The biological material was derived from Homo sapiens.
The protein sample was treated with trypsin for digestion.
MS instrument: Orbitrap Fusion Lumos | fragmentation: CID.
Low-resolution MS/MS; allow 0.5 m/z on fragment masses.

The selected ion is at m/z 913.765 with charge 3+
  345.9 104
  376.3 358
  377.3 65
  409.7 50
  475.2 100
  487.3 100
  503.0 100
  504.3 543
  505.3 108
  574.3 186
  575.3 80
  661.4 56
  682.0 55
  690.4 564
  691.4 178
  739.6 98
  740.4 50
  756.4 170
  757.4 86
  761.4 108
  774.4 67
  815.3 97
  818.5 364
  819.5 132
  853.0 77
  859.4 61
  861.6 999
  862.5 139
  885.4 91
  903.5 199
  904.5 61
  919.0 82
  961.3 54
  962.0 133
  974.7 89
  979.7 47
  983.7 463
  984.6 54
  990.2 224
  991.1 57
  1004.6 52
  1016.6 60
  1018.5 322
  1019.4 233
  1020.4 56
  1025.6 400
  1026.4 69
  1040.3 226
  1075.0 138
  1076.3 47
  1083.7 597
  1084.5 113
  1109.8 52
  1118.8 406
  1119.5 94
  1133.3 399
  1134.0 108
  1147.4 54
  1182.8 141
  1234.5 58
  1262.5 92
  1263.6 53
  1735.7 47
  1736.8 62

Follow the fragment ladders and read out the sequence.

The precursor's neutral mass is 2738.273 Da, given m/z 913.765 and charge 3+.

With water plus a proton (19.018) as the starting point, the y ladder from the C-terminus reads:
y1 376.3: +357.3 = K(+229.16)
y2 504.3: +128.0 = Q
y3 690.4: +186.1 = W
y4 761.4: +71.0 = A
y5 818.5: +57.1 = G
y6 1004.6: +186.1 = W
y7 1119.5: +114.9 = D
y8 1234.5: +115.0 = D
From: last y ion; to: whole peptide (MH+); difference: 1504.8 = an unread stretch

b series | from N-terminus | start H+ (1.007):
b? 475.2: +474.2 = an unread stretch
b? 574.3: +99.1 = V
b? 661.4: +87.1 = S
b? 774.4: +113.0 = L/I
b? 903.5: +129.1 = E
b? 1018.5: +115.0 = D
b? 1262.5: +244.0 = a gap, perhaps D + E, or F + P, or L/I + M, or M(+15.99) + P
b? 1735.7: +473.2 = an unread stretch

b 1262.5 plus y 1234.5 differs from the neutral mass plus two protons by 243.3 = a gap, perhaps D + Q, or E + N, or G + W, or R + S

That gives <474.2>VSLED<244.0><243.3>DDWGAWQK(+229.16); these steps do not settle the rest. Mass does not tell L from I, so L stands for either.

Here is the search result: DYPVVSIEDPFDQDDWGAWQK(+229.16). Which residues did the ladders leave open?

DYPV weighs 474.211, for the gap of 474.2.
PF weighs 244.121, for the gap of 244.0.
DQ weighs 243.086, for the gap of 243.3.
The peptide's calculated mass is 2738.270 Da.

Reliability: 99%
Fragment matches: y1 at 376.3 | y2 at 504.3 | y3 at 690.4 | y3(2+) at 345.9 | y4 at 761.4 | y5 at 818.5 | y5(2+) at 409.7 | y6 at 1004.6 | y6(2+) at 503.0 | y7 at 1119.5 | y8 at 1234.5 | y9(2+) at 682.0 | y10(2+) at 739.6 | y12(2+) at 861.6 | y13(2+) at 919.0 | y14(2+) at 983.7 | y15(2+) at 1040.3 | y16(2+) at 1083.7 | y17(2+) at 1133.3 | b4 at 475.2 | b5 at 574.3 | b6 at 661.4 | b7 at 774.4 | b8 at 903.5 | b9 at 1018.5 | b11 at 1262.5 | b15 at 1735.7 | b16(2+) at 961.3 | b17(2+) at 990.2 | b18(2+) at 1025.6 | b19(2+) at 1118.8 | y2-NH3 at 487.3 | b7-H2O at 756.4 | b8-H2O at 885.4 | b15-H2O(2+) at 859.4 | b18-H2O(2+) at 1016.6 | y16-NH3(2+) or y16-H2O(2+) at 1075.0 | y18(2+) or b20(2+) at 1182.8 | y1 M+1 at 377.3 | y2 M+1 at 505.3 | b5 M+1 at 575.3 | y3 M+1 at 691.4 | b7-H2O M+1 at 757.4 | y5 M+1 at 819.5 | b8 M+1 at 904.5 | b9 M+1 at 1019.4 | b11 M+1 at 1263.6 | b15 M+1 at 1736.8